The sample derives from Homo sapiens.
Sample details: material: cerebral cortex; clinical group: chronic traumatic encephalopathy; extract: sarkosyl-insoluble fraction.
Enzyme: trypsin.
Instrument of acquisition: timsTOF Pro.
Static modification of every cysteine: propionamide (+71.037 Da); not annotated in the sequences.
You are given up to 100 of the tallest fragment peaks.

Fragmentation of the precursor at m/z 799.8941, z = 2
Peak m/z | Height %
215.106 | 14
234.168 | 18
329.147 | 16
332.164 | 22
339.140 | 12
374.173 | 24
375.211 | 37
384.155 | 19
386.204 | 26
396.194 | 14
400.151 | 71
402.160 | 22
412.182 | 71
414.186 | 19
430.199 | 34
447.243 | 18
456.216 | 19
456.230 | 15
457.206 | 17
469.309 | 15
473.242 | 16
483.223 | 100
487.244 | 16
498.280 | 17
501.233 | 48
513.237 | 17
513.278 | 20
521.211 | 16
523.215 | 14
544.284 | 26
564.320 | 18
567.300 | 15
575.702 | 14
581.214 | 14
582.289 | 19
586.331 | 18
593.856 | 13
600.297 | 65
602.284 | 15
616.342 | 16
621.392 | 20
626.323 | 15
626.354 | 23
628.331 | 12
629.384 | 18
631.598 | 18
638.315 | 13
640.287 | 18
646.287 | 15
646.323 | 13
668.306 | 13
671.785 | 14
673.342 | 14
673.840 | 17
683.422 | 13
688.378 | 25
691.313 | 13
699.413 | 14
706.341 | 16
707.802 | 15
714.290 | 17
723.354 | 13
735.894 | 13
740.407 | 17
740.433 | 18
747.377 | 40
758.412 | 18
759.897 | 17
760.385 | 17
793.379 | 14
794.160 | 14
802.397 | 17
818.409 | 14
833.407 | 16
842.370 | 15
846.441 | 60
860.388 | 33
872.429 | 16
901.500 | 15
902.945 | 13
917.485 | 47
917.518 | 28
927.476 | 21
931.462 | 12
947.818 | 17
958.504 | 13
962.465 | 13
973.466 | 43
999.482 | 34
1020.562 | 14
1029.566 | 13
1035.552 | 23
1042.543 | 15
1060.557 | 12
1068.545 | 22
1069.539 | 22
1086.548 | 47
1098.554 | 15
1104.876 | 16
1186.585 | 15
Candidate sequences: {"DVNTAVMELLIM[+15.9949]AY": "almost certain"}
Modifications: oxidation on M12
Molecular formula: C70H115N15O23S2
Explained intensity: 37%
Bonds covered: 9 of 13
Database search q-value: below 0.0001
Protein match: Phosphoribosyl pyrophosphate synthase-associated protein 1 (PRPSAP1, Q14558)
Precursor neutral mass: 1597.774 Da
Order not shown by the fragments: D1-V2, M7-E8, M12-Y14
Fragment matches: 215.106 b2, 329.147 b3, 332.164 internal IM[+15.9949]A, 374.173 internal MEL, 386.204 internal VNTA, 400.151 y3, 412.182 b4-H2O, 430.199 b4, 473.242 internal VMEL, 483.223 b5-H2O, 501.233 b5, 513.237 y4, 582.289 b6-H2O, 600.297 b6, 626.323 y5, 842.370 b8-H2O, 860.388 b8, 973.466 b9, 999.482 y8, 1068.545 b10-H2O, 1069.539 b10-NH3, 1086.548 b10, 1098.554 y9